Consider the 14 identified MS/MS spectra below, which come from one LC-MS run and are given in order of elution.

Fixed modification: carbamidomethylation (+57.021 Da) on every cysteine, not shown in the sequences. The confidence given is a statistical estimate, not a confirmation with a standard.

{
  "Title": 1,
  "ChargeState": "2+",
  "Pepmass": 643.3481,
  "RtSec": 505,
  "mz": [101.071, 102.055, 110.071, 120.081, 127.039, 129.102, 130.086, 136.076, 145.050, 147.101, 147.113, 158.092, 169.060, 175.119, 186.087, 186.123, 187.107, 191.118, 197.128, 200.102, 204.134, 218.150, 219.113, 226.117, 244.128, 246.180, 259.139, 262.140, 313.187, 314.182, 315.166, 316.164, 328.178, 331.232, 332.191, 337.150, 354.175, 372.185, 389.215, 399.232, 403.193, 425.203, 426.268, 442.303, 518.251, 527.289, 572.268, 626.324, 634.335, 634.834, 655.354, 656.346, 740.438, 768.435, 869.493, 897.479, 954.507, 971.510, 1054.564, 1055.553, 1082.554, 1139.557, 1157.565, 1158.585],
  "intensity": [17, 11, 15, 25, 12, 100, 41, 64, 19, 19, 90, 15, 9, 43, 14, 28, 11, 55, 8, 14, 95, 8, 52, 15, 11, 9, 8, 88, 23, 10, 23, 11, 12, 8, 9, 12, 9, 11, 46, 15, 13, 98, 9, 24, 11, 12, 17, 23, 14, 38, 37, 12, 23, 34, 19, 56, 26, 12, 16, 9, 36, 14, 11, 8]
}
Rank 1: RLEQQLEGQGK (0.99)
Molecular formula: C53H92N18O19 | Monoisotopic mass: 1284.6786 Da | Precursor mass error: +2.4 ppm | Matched intensity: 50% | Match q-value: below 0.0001 | Residues the ladder does not order: R1-E3
Annotated peaks:
101.071	Imm-Q
102.055	Imm-E
129.102	y1-H2O
130.086	y1-NH3
147.113	y1
186.123	y2-H2O
187.107	y2-NH3
204.134	y2
314.182	y3-H2O
315.166	y3-NH3
328.178	b5++
332.191	y3
372.185	y4-NH3
389.215	y4
399.232	b3
518.251	y5
527.289	b4
634.335	precursor-H2O++
634.834	precursor-NH3++
655.354	b5
740.438	a6
768.435	b6
897.479	b7
954.507	b8
1054.564	a9
1082.554	b9

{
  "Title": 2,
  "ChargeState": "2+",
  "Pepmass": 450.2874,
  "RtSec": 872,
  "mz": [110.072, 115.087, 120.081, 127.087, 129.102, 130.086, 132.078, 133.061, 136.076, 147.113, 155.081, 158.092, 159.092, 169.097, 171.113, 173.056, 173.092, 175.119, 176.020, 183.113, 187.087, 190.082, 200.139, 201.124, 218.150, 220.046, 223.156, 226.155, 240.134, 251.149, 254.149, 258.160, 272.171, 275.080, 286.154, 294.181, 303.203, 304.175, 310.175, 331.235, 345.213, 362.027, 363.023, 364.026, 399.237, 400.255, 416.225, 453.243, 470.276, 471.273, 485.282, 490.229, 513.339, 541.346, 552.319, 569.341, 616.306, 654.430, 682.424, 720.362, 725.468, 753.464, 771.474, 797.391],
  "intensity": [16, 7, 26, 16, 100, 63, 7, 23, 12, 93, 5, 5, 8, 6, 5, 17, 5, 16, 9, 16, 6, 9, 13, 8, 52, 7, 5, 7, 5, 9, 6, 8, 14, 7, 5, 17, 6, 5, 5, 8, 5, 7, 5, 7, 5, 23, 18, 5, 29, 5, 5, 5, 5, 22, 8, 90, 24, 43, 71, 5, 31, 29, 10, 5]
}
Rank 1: RLEAVLAK (0.98)
Molecular formula: C40H74N12O11 | Monoisotopic mass: 898.5600 Da | Precursor mass error: +0.3 ppm | Matched intensity: 60% | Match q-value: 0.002 | Protein: Uncharacterized protein (CHLRE_05g239500v5, A0A2K3DT34) | Residues the ladder does not order: R1-E3
Annotated peaks:
129.102	y1-H2O
130.086	y1-NH3
147.113	y1
171.113	internal AV
200.139	y2-H2O
201.124	y2-NH3
218.150	y2
331.235	y3
399.237	b3
453.243	b4-NH3
470.276	b4
541.346	a5
552.319	b5-NH3
569.341	b5
654.430	a6
682.424	b6
725.468	y7-H2O
753.464	b7

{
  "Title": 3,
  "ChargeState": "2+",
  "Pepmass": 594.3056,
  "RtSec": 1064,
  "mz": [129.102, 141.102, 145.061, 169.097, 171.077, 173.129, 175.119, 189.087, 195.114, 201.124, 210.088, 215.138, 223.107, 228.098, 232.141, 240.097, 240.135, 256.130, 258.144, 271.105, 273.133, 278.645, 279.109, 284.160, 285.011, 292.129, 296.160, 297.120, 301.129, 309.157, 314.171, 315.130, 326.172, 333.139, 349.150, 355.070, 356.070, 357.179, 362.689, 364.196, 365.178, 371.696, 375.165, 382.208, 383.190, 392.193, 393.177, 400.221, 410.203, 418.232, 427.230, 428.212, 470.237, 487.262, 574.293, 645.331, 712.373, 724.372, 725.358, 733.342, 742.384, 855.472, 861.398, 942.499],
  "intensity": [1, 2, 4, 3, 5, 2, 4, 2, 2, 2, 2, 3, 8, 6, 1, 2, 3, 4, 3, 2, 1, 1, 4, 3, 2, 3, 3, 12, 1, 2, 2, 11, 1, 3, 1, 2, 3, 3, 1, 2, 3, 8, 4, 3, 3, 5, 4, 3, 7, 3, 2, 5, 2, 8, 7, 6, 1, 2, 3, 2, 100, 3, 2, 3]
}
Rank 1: GSTSLPASPSAGR (0.99)
Molecular formula: C48H82N16O19 | Monoisotopic mass: 1186.5942 Da | Precursor mass error: +2.0 ppm | Matched intensity: 64% | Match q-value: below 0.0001 | Protein: Uncharacterized protein (CHLRE_15g637050v5, A8JEB9) | Residues the ladder does not order: G1-S2, P9-A11
Annotated peaks:
141.102	internal PA-CO
145.061	b2
169.097	internal PA
171.077	internal ST-H2O
173.129	internal SL-CO
175.119	y1
189.087	internal ST
201.124	internal SL
228.098	b3-H2O
232.141	y2
256.130	internal PAS
278.645	y6-H2O++
315.130	b4-H2O
333.139	b4
362.689	y8-H2O++
371.696	y8++
428.212	b5-H2O
470.237	y5-NH3
487.262	y5
574.293	y6
645.331	y7
724.372	y8-H2O
725.358	y8-NH3
742.384	y8
855.472	y9
942.499	y10

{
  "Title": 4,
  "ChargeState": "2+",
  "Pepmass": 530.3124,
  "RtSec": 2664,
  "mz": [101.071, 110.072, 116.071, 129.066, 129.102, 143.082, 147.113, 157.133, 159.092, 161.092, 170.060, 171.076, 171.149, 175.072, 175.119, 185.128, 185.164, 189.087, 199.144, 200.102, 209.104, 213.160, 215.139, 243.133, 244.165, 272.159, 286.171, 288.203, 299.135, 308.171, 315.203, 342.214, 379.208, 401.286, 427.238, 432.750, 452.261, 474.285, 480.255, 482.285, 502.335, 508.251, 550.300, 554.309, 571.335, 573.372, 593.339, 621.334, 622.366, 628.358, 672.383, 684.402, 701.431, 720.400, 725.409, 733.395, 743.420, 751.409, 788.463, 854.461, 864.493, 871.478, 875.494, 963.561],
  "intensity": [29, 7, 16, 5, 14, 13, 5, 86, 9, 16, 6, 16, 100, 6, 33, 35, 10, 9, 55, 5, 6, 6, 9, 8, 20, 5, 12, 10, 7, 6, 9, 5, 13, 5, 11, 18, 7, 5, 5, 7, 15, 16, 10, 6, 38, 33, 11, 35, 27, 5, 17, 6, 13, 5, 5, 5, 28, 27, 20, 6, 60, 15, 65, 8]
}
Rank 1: ALSSQATLLR (0.99)
Molecular formula: C45H82N14O15 | Monoisotopic mass: 1058.6084 Da | Precursor mass error: +1.7 ppm | Matched intensity: 34% | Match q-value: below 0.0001 | Protein: Uncharacterized protein (CHLRE_09g389150v5, A0A2K3DDM6) | Residues the ladder does not order: A1-L2
Annotated peaks:
101.071	Imm-Q
157.133	a2
175.119	y1
185.128	b2
244.165	a3
272.159	b3
288.203	y2
342.214	y6-H2O++
401.286	y3
502.335	y4
573.372	y5
684.402	y6-NH3
701.431	y6
788.463	y7
875.494	y8

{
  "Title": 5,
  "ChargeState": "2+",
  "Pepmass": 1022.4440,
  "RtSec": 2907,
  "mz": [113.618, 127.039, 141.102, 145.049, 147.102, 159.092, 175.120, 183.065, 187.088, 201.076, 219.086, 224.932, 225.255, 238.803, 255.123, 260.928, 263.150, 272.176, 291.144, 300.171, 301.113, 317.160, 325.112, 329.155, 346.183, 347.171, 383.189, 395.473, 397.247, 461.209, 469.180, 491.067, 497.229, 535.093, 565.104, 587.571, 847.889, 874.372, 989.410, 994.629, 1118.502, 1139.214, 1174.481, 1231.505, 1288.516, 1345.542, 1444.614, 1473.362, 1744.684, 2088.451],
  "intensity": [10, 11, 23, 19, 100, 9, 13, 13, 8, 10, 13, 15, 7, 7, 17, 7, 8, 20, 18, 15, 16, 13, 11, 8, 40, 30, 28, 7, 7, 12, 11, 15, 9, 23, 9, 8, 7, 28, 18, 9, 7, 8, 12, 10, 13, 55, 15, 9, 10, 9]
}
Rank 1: LWGGADVGGGGGADGGGGGGADGGGR (0.90)
Molecular formula: C81H122N30O33 | Monoisotopic mass: 2042.8791 Da | Precursor mass error: -2.7 ppm | Matched intensity: 35% | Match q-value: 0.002 | Protein: Uncharacterized protein (CHLRE_09g400300v5, A0A2K3DCV9) | Residues the ladder does not order: L1-W2, G3-D6, G11-A13, G15-A21
Annotated peaks:
159.092	Imm-W
175.120	y1
272.176	a2
300.171	b2
301.113	internal GGAD
329.155	y4-NH3
346.183	y4
461.209	y5
874.372	y12
989.410	y13
1174.481	y16
1231.505	y17
1288.516	y18
1345.542	y19
1444.614	y20

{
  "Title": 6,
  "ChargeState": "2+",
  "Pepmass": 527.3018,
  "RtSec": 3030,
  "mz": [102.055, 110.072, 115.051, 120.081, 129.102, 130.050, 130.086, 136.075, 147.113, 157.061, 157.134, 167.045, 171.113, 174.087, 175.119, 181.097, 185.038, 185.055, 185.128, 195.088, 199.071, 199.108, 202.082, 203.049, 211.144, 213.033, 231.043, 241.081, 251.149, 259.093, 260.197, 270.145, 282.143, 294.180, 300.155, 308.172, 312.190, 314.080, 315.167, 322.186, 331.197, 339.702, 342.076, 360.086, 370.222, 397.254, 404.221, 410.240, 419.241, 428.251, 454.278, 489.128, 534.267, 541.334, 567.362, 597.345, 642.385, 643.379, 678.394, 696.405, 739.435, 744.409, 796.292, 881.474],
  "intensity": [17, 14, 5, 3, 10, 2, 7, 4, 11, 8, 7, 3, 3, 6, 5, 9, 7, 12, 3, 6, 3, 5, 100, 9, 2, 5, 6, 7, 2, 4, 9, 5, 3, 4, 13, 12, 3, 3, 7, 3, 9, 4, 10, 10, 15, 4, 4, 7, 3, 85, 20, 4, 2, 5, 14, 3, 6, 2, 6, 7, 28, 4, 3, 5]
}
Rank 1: SNLPTIPPSK (0.99)
Molecular formula: C47H80N12O15 | Monoisotopic mass: 1052.5866 Da | Precursor mass error: +2.3 ppm | Matched intensity: 56% | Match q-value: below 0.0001 | Residues the ladder does not order: S1-N2, P8-S9
Annotated peaks:
129.102	y1-H2O
130.086	y1-NH3
147.113	y1
171.113	internal PT-CO
174.087	a2
181.097	internal PT-H2O
185.055	b2-NH3
199.108	internal PT
202.082	b2
211.144	internal LP
282.143	internal PPS
294.180	internal LPT-H2O
312.190	internal LPT
315.167	b3
331.197	y3
370.222	y7++
410.240	y4-H2O
428.251	y4
541.334	y5
642.385	y6
739.435	y7

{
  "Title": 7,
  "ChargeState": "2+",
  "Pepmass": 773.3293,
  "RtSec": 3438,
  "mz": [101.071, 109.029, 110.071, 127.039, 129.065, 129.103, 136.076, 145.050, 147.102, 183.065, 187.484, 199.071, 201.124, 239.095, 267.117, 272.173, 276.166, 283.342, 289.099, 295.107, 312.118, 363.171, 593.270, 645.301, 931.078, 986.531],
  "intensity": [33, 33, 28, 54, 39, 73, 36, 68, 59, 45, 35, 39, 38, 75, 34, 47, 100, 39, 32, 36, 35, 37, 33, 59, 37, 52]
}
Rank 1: MYCQEQLMADTR (0.90)
Molecular formula: C62H100N18O22S3 | Monoisotopic mass: 1544.6422 Da | Precursor mass error: +1.2 ppm | Matched intensity: 23% | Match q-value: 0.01 | Protein: Uncharacterized protein (CHLRE_01g046324v5, A0A2K3E7R8) | Residues the ladder does not order: M1-Y2, C3-L7, M8-D10, T11-R12
Annotated peaks:
101.071	Imm-Q
136.076	Imm-Y
267.117	a2
276.166	y2
295.107	b2
593.270	y5

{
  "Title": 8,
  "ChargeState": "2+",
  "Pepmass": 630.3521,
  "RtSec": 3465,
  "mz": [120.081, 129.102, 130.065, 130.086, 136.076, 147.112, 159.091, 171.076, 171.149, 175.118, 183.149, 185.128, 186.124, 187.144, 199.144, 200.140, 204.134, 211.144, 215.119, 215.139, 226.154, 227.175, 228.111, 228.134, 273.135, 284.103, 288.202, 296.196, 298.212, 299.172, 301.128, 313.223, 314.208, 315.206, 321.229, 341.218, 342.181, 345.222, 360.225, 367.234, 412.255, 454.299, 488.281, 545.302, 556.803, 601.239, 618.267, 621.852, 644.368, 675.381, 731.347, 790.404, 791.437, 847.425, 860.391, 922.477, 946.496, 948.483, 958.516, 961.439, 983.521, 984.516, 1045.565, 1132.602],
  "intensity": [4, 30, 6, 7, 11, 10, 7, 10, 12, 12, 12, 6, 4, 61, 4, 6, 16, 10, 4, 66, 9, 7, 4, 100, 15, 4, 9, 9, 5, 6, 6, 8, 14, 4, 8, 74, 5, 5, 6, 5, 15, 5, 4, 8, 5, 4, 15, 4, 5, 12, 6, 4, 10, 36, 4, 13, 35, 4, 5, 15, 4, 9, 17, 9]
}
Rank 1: TLVVGDTTQGLR (0.99)
Molecular formula: C53H94N16O19 | Monoisotopic mass: 1258.6881 Da | Precursor mass error: +1.2 ppm | Matched intensity: 34% | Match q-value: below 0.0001 | Protein: Uncharacterized protein (CHLRE_06g308000v5, A0A2K3DRH4) | Residues the ladder does not order: T1-L2, T7-Q9
Annotated peaks:
175.118	y1
187.144	a2
215.139	b2
288.202	y2
296.196	b3-H2O
299.172	internal QGL
314.208	b3
345.222	y3
675.381	y6
790.404	y7
847.425	y8
946.496	y9
1045.565	y10
Another precursor seems to contribute: NWTEIPCEGR/2 at m/z 631.29, with b2 301.128, y5 618.267, y6 731.347, y7 860.391, y8 961.439

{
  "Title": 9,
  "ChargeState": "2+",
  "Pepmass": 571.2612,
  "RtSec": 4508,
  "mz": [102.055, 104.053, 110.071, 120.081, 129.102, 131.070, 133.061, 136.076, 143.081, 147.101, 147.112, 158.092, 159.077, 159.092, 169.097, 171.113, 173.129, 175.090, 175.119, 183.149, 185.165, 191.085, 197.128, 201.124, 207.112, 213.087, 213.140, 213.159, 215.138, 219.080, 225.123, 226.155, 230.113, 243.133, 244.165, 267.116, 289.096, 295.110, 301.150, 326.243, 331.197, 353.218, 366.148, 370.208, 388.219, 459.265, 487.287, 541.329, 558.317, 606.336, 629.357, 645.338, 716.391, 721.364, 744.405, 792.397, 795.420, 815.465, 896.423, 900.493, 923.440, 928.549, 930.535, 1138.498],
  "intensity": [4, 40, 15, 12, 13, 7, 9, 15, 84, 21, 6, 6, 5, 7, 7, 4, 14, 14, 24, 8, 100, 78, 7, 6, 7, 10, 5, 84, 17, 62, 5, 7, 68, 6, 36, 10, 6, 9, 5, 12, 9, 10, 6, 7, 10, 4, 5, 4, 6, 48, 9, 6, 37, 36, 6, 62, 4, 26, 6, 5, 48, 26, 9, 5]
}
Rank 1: SMMADGNFLR (0.99)
Molecular formula: C47H76N14O15S2 | Monoisotopic mass: 1140.5056 Da | Precursor mass error: +2.0 ppm | Matched intensity: 33% | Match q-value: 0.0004 | Residues the ladder does not order: S1-M2, G6-L9
Annotated peaks:
104.053	Imm-M
120.081	Imm-F
158.092	y1-NH3
175.119	y1
191.085	a2
219.080	b2
606.336	y5
721.364	y6
792.397	y7
923.440	y8
Another precursor seems to contribute: IVLVSAAVGSPK/2 at m/z 570.85, with y1 147.112, b2 213.159, y2 244.165, b3 326.243, y3 331.197, y4 388.219, y5 487.287, y7 629.357, y8 716.391, y9 815.465, y10 928.549

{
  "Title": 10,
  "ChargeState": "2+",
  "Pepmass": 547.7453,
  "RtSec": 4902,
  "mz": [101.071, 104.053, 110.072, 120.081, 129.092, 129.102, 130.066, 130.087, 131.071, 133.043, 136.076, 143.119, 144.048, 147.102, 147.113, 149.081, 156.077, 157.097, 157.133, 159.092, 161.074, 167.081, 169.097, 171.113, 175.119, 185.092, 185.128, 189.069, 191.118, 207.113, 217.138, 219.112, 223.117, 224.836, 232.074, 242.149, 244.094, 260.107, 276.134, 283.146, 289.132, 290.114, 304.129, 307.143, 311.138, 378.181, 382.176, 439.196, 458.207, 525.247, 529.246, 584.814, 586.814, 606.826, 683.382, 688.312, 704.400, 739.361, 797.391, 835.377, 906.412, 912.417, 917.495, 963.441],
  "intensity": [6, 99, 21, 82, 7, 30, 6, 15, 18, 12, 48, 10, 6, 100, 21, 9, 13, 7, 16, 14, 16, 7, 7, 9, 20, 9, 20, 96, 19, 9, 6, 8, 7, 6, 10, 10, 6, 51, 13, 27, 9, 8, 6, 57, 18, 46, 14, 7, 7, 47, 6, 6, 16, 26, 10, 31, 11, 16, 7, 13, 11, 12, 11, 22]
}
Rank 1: MGAFYFACK (0.99)
Molecular formula: C51H71N11O12S2 | Monoisotopic mass: 1093.4725 Da | Precursor mass error: +3.2 ppm | Matched intensity: 64% | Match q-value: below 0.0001 | Residues the ladder does not order: none
Annotated peaks:
104.053	Imm-M
120.081	Imm-F
129.102	y1-H2O
130.087	y1-NH3
133.043	Imm-C(cam)
136.076	Imm-Y
147.113	y1
161.074	a2
189.069	b2
191.118	internal AF-CO
219.112	internal AF
232.074	internal AC
260.107	b3
276.134	internal GAF
283.146	internal FY-CO
289.132	y2-H2O
290.114	y2-NH3
307.143	y2
311.138	internal FY
378.181	y3
382.176	internal AFY
439.196	internal GAFY
458.207	internal FYF
525.247	y4
529.246	internal AFYF
688.312	y5
835.377	y6
906.412	y7
963.441	y8

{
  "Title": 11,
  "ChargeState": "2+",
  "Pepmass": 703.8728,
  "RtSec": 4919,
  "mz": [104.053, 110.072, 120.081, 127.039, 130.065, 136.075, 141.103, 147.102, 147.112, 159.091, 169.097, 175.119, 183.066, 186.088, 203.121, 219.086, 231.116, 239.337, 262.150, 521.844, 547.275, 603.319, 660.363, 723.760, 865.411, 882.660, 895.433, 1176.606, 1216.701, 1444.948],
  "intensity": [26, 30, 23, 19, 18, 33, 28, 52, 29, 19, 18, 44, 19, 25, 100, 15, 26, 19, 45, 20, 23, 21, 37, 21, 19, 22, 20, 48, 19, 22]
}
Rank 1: MVGSTTAVIGLDSR (0.90)
Molecular formula: C58H103N17O21S | Monoisotopic mass: 1405.7235 Da | Precursor mass error: +5.4 ppm | Matched intensity: 40% | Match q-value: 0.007 | Protein: PhoD-like phosphatase domain-containing protein (CHLRE_03g190900v5, A0A2K3DYB4) | Residues the ladder does not order: M1-V2, G3-V8, G10-D12
Annotated peaks:
104.053	Imm-M
175.119	y1
203.121	a2
231.116	b2
262.150	y2
547.275	y5
660.363	y6
1176.606	y12

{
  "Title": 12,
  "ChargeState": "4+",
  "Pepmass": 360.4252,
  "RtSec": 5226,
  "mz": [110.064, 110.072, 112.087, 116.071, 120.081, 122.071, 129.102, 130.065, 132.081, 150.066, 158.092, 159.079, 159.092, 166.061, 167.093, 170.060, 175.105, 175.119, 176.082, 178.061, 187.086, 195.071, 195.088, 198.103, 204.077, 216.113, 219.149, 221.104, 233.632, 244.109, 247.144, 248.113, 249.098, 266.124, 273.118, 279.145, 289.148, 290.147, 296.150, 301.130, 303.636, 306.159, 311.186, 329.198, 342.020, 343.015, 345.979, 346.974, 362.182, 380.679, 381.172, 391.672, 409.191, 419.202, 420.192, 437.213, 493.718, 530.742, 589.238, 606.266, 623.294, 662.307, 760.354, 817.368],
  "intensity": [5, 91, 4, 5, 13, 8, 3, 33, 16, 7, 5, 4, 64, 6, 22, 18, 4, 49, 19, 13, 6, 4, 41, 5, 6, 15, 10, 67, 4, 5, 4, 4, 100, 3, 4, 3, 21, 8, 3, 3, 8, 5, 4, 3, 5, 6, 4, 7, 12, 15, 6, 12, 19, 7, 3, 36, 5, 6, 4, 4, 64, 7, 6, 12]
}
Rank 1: QHLGWGHWFDR (0.99)
Molecular formula: C68H87N21O15 | Monoisotopic mass: 1437.6691 Da | Precursor mass error: +1.8 ppm | Matched intensity: 66% | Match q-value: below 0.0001 | Residues the ladder does not order: Q1-H2, G4-W5
Annotated peaks:
110.072	Imm-H
112.087	Imm-R-NH3
120.081	Imm-F
158.092	y1-NH3
159.092	Imm-W
167.093	internal GH-CO
175.119	y1
195.088	internal GH
216.113	internal GW-CO
244.109	internal GW
248.113	b2-H2O
249.098	b2-NH3
266.124	b2
273.118	y2-NH3
290.147	y2
301.130	internal GWG
303.636	y4-NH3++
362.182	b3-NH3
380.679	y5++
409.191	y6++
419.202	b4-NH3
420.192	y3-NH3
437.213	y3
493.718	y7-NH3++
530.742	y8++
606.266	y4-NH3
623.294	y4
662.307	b6-NH3
760.354	y5
817.368	y6

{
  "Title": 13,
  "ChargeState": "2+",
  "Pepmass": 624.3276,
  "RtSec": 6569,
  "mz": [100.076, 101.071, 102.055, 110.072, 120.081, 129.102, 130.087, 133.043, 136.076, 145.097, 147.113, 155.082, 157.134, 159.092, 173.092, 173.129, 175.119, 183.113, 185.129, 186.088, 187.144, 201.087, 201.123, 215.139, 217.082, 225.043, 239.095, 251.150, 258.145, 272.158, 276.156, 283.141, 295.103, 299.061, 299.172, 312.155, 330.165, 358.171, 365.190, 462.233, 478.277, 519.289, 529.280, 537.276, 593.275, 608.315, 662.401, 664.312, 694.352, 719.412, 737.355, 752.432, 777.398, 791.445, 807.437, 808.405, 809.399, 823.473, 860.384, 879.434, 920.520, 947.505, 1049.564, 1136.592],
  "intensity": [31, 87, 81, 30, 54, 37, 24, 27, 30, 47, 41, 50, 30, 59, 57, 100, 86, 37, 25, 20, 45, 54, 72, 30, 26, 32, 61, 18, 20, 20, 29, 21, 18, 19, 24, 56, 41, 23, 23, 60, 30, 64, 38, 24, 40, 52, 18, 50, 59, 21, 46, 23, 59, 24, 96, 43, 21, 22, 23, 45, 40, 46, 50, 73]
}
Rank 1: ATQGILAMWEK (0.99)
Molecular formula: C56H90N14O16S | Monoisotopic mass: 1246.6380 Da | Precursor mass error: +2.1 ppm | Matched intensity: 34% | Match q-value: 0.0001 | Residues the ladder does not order: A1-T2
Annotated peaks:
101.071	Imm-Q
102.055	Imm-E
129.102	y1-H2O
130.087	y1-NH3
145.097	a2
147.113	y1
155.082	b2-H2O
159.092	Imm-W
173.092	b2
258.145	y2-H2O
276.156	y2
283.141	b3-H2O
299.172	internal QGI
358.171	b4
462.233	y3
529.280	y9-H2O++
593.275	y4
664.312	y5
777.398	y6
947.505	y8

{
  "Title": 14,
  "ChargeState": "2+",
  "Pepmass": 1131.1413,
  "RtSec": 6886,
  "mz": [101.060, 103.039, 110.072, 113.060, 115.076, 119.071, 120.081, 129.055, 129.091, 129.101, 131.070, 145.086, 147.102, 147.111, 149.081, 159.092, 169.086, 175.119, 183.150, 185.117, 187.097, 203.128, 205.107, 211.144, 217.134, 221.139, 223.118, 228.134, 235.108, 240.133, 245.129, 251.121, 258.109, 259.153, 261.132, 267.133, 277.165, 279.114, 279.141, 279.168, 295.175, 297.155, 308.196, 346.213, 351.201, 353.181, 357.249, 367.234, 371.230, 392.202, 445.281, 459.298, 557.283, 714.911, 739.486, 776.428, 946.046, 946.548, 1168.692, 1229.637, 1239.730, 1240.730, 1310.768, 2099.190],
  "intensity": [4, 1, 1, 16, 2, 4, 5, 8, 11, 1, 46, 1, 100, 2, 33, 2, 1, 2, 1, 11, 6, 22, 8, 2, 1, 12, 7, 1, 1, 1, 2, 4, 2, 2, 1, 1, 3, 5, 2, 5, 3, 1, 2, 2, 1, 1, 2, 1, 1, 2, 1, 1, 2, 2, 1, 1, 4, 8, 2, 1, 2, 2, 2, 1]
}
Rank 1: EQIPPLCLAAATGSLPVLAALR (0.90)
Molecular formula: C101H173N27O29S | Monoisotopic mass: 2260.2613 Da | Precursor mass error: +3.0 ppm | Matched intensity: 6% | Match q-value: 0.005 | Protein: Flagellar associated protein (CHLRE_14g614850v5, A0A2K3CXH6) | Residues the ladder does not order: E1-Q2, P4-L8, A11-L15, P16-L21
Annotated peaks:
175.119	y1
258.109	b2
353.181	b3-H2O
739.486	y7
946.046	y19++
946.548	y19++ isotope
1168.692	y12
1239.730	y13
1240.730	y13 isotope
1310.768	y14

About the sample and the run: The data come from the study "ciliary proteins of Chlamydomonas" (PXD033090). This one is from Chlamydomonas reinhardtii. The sample: strain: 21gr (CC-1690, mt+); genotype: wild type; material: cilia. Digested with trypsin. The spectra come from Q Exactive HF, and fragmentation was by HCD.